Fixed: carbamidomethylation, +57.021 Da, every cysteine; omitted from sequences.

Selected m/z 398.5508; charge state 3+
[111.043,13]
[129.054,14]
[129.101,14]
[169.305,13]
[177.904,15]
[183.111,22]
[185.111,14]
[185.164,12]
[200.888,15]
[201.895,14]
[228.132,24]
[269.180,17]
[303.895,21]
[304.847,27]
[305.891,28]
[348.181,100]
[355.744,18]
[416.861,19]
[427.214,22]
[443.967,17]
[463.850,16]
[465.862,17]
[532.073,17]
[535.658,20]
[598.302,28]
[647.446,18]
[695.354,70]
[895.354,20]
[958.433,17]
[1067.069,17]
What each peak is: y5 at 598.302; y6 at 695.354; y6^2 at 348.181; y8^2 at 427.214; b3 at 228.132
Top hit: AGVISAPQSHAR (very likely)
PTMs: none
Theoretical neutral mass: 1192.6313 Da
Share of listed intensity explained: 36%
Bond coverage: 4 of 11
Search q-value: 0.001
Protein match: Synaptojanin-1 (SYNJ1, O43426)
Protein positions: 1202-1213
Organism: Homo sapiens
Observed mass: 1192.631 Da

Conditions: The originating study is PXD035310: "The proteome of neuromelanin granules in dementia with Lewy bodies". Sample species: Homo sapiens. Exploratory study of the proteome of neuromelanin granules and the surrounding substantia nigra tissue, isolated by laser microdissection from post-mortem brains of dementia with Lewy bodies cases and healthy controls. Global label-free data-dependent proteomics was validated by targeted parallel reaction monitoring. Peptides were produced with trypsin as the protease. Instrument: Orbitrap Fusion Lumos, HCD.